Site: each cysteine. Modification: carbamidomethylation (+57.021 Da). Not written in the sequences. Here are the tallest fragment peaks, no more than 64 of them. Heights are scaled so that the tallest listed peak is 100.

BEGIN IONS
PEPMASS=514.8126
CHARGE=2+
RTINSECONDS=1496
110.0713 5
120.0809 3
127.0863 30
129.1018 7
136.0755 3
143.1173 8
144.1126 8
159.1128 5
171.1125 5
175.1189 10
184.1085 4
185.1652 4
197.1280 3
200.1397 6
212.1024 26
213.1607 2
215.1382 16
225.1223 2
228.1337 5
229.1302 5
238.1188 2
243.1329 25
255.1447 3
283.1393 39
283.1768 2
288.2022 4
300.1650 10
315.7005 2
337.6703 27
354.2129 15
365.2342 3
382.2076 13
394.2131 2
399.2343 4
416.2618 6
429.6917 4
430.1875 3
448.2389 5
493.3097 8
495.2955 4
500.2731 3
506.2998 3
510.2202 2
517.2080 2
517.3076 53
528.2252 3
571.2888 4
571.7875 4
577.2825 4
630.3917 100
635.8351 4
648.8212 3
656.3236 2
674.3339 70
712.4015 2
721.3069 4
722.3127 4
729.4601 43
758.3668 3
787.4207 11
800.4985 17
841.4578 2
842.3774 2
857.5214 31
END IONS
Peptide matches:
* K[Carbamyl]GAVITQIR 0.85
* another sequence or form 0.15
PTMs: carbamylation on K1
Formula: C44H81N15O13
Error: -3.1 ppm
Intensity explained: 59%
Residues whose order the peaks leave open: none
Annotation:
630.3917 y5
517.3076 y4
729.4601 y6
283.1393 b3-NH3
857.5214 y8
212.1024 b2-NH3
800.4985 y7
215.1382 int IT
382.2076 b4-NH3
300.1650 b3
175.1189 y1
144.1126 a1
143.1173 int AV-CO
416.2618 y3
229.1302 b2
228.1337 int GAV
171.1125 int AV
288.2022 y2
185.1652 int VI-CO
399.2343 b4
495.2955 b5-NH3
506.2998 precursor-NH3++
197.1280 int IT-H2O
365.2342 y6++
315.7005 y5++
213.1607 int VI

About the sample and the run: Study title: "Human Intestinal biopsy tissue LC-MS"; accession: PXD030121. Organism of origin: Homo sapiens. Protein cleavage by trypsin. Tandem mass spectra were obtained on Orbitrap Exploris 480 by means of HCD fragmentation.